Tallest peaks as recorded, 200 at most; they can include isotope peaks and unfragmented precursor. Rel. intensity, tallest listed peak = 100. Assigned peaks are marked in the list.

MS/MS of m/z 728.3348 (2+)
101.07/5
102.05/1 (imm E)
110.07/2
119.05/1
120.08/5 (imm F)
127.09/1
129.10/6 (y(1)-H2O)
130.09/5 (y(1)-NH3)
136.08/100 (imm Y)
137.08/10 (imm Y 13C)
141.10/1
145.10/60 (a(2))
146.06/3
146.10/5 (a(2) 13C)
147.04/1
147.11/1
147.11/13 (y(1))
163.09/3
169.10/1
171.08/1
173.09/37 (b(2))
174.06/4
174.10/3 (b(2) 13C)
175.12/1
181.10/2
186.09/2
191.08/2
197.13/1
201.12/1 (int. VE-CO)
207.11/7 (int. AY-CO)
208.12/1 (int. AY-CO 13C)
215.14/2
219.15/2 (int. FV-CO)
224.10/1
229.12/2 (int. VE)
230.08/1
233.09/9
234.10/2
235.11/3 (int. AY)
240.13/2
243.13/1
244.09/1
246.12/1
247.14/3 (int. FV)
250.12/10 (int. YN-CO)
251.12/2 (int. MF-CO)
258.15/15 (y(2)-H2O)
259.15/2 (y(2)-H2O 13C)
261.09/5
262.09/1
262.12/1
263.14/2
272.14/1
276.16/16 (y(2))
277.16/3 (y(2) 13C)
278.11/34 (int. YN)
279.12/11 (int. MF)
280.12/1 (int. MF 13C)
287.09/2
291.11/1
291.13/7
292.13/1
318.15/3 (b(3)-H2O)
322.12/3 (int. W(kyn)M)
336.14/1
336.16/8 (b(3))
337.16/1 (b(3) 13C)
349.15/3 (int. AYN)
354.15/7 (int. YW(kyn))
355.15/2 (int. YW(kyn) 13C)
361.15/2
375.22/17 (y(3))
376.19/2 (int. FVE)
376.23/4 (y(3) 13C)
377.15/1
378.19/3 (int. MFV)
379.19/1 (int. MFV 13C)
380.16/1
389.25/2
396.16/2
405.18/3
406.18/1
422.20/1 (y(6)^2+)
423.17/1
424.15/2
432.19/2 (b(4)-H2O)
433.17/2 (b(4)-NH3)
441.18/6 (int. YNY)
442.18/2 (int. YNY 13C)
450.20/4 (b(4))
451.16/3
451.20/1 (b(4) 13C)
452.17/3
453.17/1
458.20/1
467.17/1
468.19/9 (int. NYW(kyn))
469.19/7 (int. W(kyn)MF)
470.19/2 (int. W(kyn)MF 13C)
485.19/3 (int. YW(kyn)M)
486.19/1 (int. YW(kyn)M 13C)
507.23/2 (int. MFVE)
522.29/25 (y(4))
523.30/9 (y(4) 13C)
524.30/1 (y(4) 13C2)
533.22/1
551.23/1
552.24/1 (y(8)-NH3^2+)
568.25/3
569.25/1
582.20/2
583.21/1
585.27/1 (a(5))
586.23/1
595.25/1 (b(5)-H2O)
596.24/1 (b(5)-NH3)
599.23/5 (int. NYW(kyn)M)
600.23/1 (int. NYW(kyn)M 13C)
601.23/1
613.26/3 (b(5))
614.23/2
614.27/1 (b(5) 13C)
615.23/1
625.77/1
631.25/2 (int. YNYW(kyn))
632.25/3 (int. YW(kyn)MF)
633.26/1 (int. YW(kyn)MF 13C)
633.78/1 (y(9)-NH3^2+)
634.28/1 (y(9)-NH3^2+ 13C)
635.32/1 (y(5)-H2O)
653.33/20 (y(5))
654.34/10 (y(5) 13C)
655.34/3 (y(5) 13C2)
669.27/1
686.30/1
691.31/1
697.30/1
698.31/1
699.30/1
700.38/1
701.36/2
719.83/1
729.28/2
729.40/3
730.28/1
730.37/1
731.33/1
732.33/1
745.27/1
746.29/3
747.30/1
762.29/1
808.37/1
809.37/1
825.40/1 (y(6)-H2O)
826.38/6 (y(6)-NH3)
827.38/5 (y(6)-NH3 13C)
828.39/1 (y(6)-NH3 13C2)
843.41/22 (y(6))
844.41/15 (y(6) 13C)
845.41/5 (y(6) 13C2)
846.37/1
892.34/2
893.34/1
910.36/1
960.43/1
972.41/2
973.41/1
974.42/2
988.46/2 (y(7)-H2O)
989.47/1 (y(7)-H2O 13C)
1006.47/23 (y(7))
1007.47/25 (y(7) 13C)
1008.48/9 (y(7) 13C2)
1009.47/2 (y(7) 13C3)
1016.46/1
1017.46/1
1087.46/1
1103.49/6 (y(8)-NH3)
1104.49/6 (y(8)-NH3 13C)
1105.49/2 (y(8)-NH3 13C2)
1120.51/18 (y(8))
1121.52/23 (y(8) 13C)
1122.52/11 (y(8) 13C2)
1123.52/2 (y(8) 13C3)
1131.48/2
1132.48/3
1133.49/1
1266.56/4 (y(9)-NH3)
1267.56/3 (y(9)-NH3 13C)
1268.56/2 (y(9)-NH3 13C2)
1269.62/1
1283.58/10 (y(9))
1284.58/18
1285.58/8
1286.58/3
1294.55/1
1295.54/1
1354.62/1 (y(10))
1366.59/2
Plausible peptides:
- TAYNYW(kyn)MFVEK | probable, 90%
Mods: oxidation to kynurenine on W6
Precursor mass error: +0.7 ppm
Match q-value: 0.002
Observed mass: 1454.655 Da
Residues the ladder does not order: none

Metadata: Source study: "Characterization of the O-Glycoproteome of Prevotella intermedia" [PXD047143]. The analysed material came from Prevotella intermedia ATCC 25611 = DSM 20706. For digestion, trypsin was used. Spectra were acquired on Orbitrap Fusion Lumos.